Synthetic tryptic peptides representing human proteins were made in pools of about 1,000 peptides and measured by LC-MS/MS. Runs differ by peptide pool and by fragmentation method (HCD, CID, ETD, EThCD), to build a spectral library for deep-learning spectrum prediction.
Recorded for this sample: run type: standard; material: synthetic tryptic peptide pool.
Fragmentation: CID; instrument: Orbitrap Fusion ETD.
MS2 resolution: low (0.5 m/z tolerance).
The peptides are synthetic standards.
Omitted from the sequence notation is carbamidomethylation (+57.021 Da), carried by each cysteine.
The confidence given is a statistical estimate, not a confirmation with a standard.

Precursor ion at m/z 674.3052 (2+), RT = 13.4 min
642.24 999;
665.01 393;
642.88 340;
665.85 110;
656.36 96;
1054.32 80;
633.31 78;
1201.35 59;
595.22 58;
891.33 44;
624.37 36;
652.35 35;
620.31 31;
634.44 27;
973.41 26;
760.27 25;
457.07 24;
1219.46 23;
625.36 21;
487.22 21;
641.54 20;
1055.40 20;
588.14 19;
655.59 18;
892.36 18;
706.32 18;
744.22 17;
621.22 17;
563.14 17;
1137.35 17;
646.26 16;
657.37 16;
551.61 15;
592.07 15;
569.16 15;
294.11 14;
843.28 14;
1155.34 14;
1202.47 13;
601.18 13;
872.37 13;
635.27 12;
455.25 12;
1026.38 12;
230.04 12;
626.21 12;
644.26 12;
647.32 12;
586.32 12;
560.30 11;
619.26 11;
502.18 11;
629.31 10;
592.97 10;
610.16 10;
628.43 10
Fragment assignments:
457.07  y3 +YM(ox)K
973.41  y7
487.22  y7 2+
595.22  y9 2+ +SE
760.27  b7
891.33  b8 +M
1054.32  b9 +Y
1201.35  b10 +M(ox)
665.01  prec-H2O 2+
892.36  b8 isotope
1055.40  b9 isotope
1202.47  b10 isotope
First choice: GTSETQRMYM(ox)K
Reliability: 99%
PTMs: oxidation on M10 | Elemental formula: C54H90N16O20S2 | Precursor mass error: -0.0 ppm | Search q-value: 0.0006 | Order taken from the database: G1-T2, S3-E4, T5-R7